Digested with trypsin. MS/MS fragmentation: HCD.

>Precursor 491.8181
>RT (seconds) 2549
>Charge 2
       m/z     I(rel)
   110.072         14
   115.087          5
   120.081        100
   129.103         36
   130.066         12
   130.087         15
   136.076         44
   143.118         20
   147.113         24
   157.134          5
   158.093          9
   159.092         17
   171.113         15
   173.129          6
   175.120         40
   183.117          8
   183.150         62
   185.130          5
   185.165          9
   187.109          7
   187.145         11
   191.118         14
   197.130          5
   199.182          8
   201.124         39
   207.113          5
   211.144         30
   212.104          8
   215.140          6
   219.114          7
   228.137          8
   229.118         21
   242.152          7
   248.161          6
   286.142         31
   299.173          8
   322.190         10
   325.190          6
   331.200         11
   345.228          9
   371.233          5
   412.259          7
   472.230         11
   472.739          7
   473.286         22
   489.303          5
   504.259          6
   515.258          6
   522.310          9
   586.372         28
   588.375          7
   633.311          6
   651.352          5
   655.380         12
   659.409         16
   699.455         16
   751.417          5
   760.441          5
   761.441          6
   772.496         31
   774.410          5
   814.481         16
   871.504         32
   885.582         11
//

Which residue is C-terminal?
Lysine (K)

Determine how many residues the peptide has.
It contains 9 residues.

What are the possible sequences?
PLLAVQLTK (near certain, 99%)

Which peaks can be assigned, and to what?
147.113 y1; 248.161 y2; 489.303 y4; 588.375 y5; 659.409 y6; 772.496 y7; 885.582 y8; 211.144 b2; 129.103 y1-H2O; 130.087 y1-NH3; 183.150 a2; 299.173 AVQ internal; 412.259 LAVQ internal

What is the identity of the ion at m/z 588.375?
The peak at m/z 588.375 is assigned to y5, which represents the last 5 residues (VQLTK), charge 1+.

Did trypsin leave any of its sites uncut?
No missed cleavages.